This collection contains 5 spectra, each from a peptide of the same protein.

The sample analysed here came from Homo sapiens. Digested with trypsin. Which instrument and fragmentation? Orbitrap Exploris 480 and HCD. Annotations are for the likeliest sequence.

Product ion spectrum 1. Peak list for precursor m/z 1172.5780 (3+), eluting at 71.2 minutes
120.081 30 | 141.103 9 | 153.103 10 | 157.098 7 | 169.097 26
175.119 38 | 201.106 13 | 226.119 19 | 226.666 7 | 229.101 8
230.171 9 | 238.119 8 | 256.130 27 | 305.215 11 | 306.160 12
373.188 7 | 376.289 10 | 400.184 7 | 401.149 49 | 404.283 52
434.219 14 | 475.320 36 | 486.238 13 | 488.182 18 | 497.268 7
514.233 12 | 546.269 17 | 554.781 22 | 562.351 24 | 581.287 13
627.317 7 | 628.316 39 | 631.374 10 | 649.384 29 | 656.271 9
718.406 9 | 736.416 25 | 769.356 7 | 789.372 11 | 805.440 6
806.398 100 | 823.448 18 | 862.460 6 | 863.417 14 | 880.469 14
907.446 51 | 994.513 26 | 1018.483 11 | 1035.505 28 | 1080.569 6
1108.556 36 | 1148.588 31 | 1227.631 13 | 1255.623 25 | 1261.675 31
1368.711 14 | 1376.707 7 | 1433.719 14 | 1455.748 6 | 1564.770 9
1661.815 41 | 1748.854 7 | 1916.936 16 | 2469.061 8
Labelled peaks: 120.081: Imm-F, 141.103: internal PA-CO, 169.097: internal PA, 175.119: y1, 201.106: internal PM-CO, 226.119: internal PQ, 229.101: internal PM, 238.119: internal SPA-H2O, 256.130: internal SPA, 305.215: intact tag, 306.160: y2, 373.188: internal PQF, 376.289: a1, 401.149: internal PMGD, 404.283: b1, 434.219: y3, 475.320: b2, 514.233: internal PMGDI, 562.351: b3, 581.287: y4, 627.317: internal PMGDIL, 631.374: b4-H2O, 649.384: b4, 718.406: b5-H2O, 736.416: b5, 789.372: y6-NH3, 805.440: b6-H2O, 806.398: y6, 823.448: b6, 862.460: b7-H2O, 880.469: b7, 907.446: y7, 994.513: b8, 1018.483: y8-NH3, 1035.505: y8, 1108.556: b9, 1148.588: y9, 1227.631: a10, 1255.623: b10, 1261.675: y10, 1368.711: b11, 1376.707: y11, 1433.719: y12, 1455.748: b12, 1564.770: y13, 1661.815: y14, 1748.854: y15, 1916.936: y17
Interpretation: (tmtpro)-VASSSSGNNFLSGSPASPMGDILQTPQFQMR, 0.99

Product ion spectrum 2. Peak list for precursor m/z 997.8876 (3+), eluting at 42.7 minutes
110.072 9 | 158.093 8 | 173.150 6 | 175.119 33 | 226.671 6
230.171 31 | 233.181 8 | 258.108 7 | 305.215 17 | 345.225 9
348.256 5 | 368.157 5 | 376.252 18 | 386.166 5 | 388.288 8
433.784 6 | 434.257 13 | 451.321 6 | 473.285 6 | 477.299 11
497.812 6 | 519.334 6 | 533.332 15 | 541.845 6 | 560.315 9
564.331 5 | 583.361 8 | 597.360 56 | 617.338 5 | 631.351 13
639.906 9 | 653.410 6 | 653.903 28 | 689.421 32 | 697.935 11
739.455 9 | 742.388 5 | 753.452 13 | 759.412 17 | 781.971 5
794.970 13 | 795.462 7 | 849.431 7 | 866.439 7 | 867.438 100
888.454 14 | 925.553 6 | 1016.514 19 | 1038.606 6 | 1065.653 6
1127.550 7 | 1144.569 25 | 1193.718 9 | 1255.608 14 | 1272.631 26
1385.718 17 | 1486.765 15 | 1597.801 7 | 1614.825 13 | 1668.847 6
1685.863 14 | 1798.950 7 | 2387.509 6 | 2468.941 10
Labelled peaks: 158.093: y1-NH3, 175.119: y1, 258.108: internal QE, 305.215: intact tag, 345.225: y3, 368.157: internal QQE-H2O, 386.166: internal QQE, 433.784: b2++, 434.257: b1, 473.285: y4, 497.812: b3++, 533.332: b4++, 560.315: y5, 597.360: b5++, 631.351: y6, 653.903: b6++, 689.421: b7++, 742.388: y7-NH3, 753.452: b8++, 759.412: y7, 794.970: b9-H2O++, 795.462: b9-NH3++, 888.454: y8, 1016.514: y9, 1065.653: b4, 1127.550: y10-NH3, 1144.569: y10, 1193.718: b5, 1255.608: y11-NH3, 1272.631: y11, 1385.718: y12, 1486.765: y13, 1597.801: y14-NH3, 1614.825: y14, 1668.847: y15-NH3, 1685.863: y15, 1798.950: y16
Interpretation: (tmtpro)-EK(tmtpro)QAQLAQTLQQQEQASQGLR, 0.99

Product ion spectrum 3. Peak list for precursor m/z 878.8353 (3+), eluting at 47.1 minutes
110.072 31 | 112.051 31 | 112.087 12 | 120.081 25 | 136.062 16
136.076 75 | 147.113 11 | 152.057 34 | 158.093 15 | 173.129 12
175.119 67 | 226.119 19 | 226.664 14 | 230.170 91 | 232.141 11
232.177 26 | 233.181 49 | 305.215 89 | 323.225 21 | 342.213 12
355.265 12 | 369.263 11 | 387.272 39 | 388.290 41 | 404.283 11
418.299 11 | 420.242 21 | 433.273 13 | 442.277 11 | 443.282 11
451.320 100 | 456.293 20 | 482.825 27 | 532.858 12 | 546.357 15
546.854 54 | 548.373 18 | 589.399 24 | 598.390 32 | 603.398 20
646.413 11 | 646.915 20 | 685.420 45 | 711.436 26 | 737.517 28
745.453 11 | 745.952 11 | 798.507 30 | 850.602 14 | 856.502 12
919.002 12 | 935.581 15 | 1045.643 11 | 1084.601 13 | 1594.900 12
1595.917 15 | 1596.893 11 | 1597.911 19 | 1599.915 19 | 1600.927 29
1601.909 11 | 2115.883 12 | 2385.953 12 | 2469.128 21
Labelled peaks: 120.081: Imm-F, 305.215: intact tag, 369.263: b1++, 451.320: y1, 482.825: b3++, 546.854: b4++, 598.390: y2, 603.398: b5++, 646.915: b6++, 685.420: y3, 711.436: b7++, 737.517: b1, 798.507: y4, 850.602: b2, 919.002: b11++, 1084.601: y7
Interpretation: (tmtpro)-K(tmtpro)INQLSEENGDLSFK(tmtpro), 0.99

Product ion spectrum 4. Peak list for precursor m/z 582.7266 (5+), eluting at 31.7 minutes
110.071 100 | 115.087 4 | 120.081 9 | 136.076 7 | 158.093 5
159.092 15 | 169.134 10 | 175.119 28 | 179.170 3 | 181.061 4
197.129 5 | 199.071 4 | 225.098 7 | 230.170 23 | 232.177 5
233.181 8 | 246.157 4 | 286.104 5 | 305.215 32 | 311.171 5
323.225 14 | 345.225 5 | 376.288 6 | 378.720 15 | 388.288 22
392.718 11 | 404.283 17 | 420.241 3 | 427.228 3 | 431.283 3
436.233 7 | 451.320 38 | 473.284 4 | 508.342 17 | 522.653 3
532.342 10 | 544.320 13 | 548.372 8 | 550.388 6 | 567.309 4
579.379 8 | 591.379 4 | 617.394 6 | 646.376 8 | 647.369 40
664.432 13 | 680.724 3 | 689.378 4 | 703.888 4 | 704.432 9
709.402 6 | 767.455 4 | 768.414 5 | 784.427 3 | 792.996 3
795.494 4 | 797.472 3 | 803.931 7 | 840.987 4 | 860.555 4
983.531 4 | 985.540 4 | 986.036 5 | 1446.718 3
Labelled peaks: 110.071: Imm-H, 158.093: y1-NH3, 159.092: Imm-W, 175.119: y1, 225.098: internal HS, 246.157: y2, 305.215: intact tag, 345.225: y3, 376.288: a1, 392.718: b4++, 404.283: b1, 427.228: b5-H2O++, 436.233: b5++, 473.284: y4, 532.342: b2, 544.320: y5, 591.379: internal SK(tmtpro)A, 646.376: y8++, 647.369: b3, 703.888: y9++, 709.402: y13+++, 768.414: y10++, 784.427: b4, 803.931: y11++
Interpretation: (tmtpro)-VQDHSK(tmtpro)AEDEWK(tmtpro)AQVAR, 0.99

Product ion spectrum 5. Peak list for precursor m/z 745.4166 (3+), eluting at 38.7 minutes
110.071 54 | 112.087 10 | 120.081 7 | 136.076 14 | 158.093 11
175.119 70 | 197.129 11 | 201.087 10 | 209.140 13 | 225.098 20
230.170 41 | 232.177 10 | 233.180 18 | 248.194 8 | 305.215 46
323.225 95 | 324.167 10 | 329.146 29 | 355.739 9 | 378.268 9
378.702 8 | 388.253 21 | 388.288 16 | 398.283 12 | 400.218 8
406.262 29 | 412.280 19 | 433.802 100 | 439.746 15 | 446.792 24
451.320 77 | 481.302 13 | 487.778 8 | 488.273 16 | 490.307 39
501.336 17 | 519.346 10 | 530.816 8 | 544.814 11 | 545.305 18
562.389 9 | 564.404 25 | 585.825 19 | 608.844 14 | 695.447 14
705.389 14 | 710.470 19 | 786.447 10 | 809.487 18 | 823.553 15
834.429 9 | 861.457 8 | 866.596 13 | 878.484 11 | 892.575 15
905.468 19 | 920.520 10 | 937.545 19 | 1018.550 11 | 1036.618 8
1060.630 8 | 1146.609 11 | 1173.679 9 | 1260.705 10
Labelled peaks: 112.087: Imm-R-NH3, 158.093: y1-NH3, 175.119: y1, 305.215: intact tag, 439.746: b5++, 488.273: b6++, 544.814: b7++, 608.844: b8++, 705.389: y7, 834.429: y8, 861.457: b5-NH3, 878.484: b5, 905.468: y9, 1018.550: y10, 1146.609: y11
Interpretation: (tmtpro)-RASMQPIQIAEGTGITTR, 0.99

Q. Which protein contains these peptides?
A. Nuclear mitotic apparatus protein 1 (NUMA1, Q14980).